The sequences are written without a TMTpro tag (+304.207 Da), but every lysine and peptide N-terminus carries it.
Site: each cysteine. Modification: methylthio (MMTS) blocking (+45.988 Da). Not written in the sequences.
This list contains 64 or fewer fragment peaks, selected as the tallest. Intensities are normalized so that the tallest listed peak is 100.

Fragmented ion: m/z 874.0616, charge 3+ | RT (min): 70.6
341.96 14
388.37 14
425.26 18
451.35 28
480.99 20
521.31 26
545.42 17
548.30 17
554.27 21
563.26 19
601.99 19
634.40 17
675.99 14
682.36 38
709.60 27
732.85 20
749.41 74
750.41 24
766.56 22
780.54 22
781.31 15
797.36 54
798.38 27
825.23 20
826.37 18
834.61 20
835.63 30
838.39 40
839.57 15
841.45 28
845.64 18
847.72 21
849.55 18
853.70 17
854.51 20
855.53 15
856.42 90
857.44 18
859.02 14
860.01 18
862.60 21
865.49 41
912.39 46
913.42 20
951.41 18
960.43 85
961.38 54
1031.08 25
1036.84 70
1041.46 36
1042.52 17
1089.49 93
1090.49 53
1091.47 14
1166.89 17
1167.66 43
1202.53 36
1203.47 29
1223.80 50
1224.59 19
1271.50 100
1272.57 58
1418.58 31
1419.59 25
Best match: EEADYEDDFLEYDQEHIR
Reliability: near certain, 99%
Mods: only the fixed ones; Chemical formula: C108[13C]7H163N25[15N]2O43; Calculated mass: 2619.1574 Da; Mass error: +2.1 ppm; Bonds covered: 15 of 17; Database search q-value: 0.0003; Protein: Endoribonuclease Dicer (DICER1, Q9UPY3); Observed mass: 2619.163 Da
Matched peaks:
341.96 14 n/a
388.37 14 n/a
425.26 18 y3
451.35 28 n/a
480.99 20 y7^2
521.31 26 n/a
545.42 17 n/a
548.30 17 n/a
554.27 21 y4
563.26 19 b2
601.99 19 y9^2
634.40 17 b3
675.99 14 n/a
682.36 38 y5
709.60 27 n/a
732.85 20 y11^2
749.41 74 b4
750.41 24 b4 M+1
766.56 22 b10^2
780.54 22 n/a
781.31 15 n/a
797.36 54 y6
798.38 27 y6 M+1
825.23 20 n/a
826.37 18 n/a
834.61 20 n/a
835.63 30 n/a
838.39 40 n/a
839.57 15 n/a
841.45 28 n/a
845.64 18 n/a
847.72 21 n/a
849.55 18 n/a
853.70 17 n/a
854.51 20 n/a
855.53 15 n/a
856.42 90 n/a
857.44 18 n/a
859.02 14 n/a
860.01 18 n/a
862.60 21 n/a
865.49 41 n/a
912.39 46 b5 or b12^2
913.42 20 n/a
951.41 18 n/a
960.43 85 y7
961.38 54 y7 M+1
1031.08 25 n/a
1036.84 70 n/a
1041.46 36 b6
1042.52 17 b6 M+1
1089.49 93 y8
1090.49 53 y8 M+1
1091.47 14 n/a
1166.89 17 b16^2
1167.66 43 n/a
1202.53 36 y9
1203.47 29 y9 M+1
1223.80 50 b17^2
1224.59 19 n/a
1271.50 100 b8
1272.57 58 b8 M+1
1418.58 31 b9
1419.59 25 b9 M+1

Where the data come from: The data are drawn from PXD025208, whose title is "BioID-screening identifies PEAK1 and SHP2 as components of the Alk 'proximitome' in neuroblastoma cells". Material from Homo sapiens was analysed. Sample conditions: strain: neuroblastoma cell line expressing inducible ALK-BirA*; material: cells; extract: streptavidin pull-down of biotinylated proteins. Cleaved with trypsin. Mass spectrometer: Orbitrap Fusion Lumos. Fragmentation method: CID. Low-resolution MS/MS; allow 0.5 m/z on fragment masses.